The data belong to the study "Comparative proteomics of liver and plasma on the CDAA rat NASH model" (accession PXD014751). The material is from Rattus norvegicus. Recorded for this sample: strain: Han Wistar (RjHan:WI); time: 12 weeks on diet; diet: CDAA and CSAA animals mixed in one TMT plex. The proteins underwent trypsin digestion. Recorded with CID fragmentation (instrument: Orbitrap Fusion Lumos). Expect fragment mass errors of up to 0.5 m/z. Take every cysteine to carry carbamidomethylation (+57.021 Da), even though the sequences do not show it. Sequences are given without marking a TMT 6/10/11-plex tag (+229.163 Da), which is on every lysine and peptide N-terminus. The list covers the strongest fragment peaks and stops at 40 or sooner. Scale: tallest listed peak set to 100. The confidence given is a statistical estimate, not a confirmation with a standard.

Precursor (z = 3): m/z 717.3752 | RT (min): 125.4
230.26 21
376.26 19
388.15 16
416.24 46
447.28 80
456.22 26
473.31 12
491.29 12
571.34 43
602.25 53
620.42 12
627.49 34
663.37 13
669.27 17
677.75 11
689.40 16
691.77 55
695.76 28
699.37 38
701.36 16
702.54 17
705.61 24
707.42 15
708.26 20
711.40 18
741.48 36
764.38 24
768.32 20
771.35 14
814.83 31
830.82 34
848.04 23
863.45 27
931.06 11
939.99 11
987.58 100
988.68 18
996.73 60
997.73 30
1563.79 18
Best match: KPEEVDD[Dehydrated]EVFYSPR
Estimated confidence: 0.30
Runners-up: KPEEVD[Dehydrated]DEVFYSPR (confidence 0.30); KPE[Dehydrated]EVDDEVFYSPR (confidence 0.10); KPEE[Dehydrated]VDDEVFYSPR (confidence 0.10); something else (confidence 0.20)
The peaks do not settle the modification site.
Peak assignments (top candidate): y6 at 768.32 | y13 at 1563.79 | b7++ at 627.49 | b8++ at 691.77 | b9++ at 741.48 | b10++ at 814.83 | b12++ at 939.99 | b12-H2O++ at 931.06 | y5 or y11++ at 669.27 | precursor-H2O+++ at 711.40